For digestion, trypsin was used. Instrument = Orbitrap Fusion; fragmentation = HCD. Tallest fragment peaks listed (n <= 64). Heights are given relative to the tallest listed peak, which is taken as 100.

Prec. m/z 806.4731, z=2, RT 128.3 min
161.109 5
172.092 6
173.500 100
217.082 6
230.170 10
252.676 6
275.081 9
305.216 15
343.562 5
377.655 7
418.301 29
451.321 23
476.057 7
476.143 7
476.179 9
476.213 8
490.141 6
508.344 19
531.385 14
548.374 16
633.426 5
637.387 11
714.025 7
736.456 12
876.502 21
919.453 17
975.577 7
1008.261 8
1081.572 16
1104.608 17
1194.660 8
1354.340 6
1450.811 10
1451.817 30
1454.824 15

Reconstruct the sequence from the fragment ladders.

The precursor ion (m/z 806.4731, charge 2+) has a neutral mass of 1610.932 Da.

y ladder, starting at 19.018 for water plus a proton, read from the C-terminus:
y1 451.321: +432.303 = K(+304.21)
y2 508.344: +57.023 = G
y3 637.387: +129.043 = a gap consistent with E
y4 736.456: +99.069 = V
y? 1081.572: +345.116 = an unresolved gap
y? 1194.660: +113.088 = L/I
The gap from the last y ion to the whole peptide (MH+) is 417.28, which corresponds to L/I with the terminal +304.21

The b series goes from the N-terminus, and its starting value is a proton (1.007):
b1 418.301: +417.294 = L/I with the terminal +304.21
b2 531.385: +113.084 = L/I
b? 876.502: +345.117 = an unresolved gap
b? 975.577: +99.075 = V
b? 1104.608: +129.031 = a gap consistent with E
Between the last b ion and the whole peptide (MH+ - H2O): 489.32 = a gap (could be G + K(+304.21), in either order)

Reading, N- to C-terminus: (tmtpro)-LL<345.117>V<129.031>GK(tmtpro) (unresolved stretches are given as masses). L stands for leucine or isoleucine, which have the same mass.

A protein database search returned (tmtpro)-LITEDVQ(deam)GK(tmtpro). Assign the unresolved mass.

Gap 345.117 -> TED (345.117)
Gap 129.031 -> Q(deam) (129.043)
Peptide mass: 1610.938 Da (calculated).

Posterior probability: 0.99
Annotation: 451.321 (y1), 508.344 (y2), 637.387 (y3), 736.456 (y4), 1081.572 (y7), 1194.660 (y8), 418.301 (b1), 531.385 (b2), 876.502 (b5), 975.577 (b6), 1104.608 (b7), 305.216 (tag ion)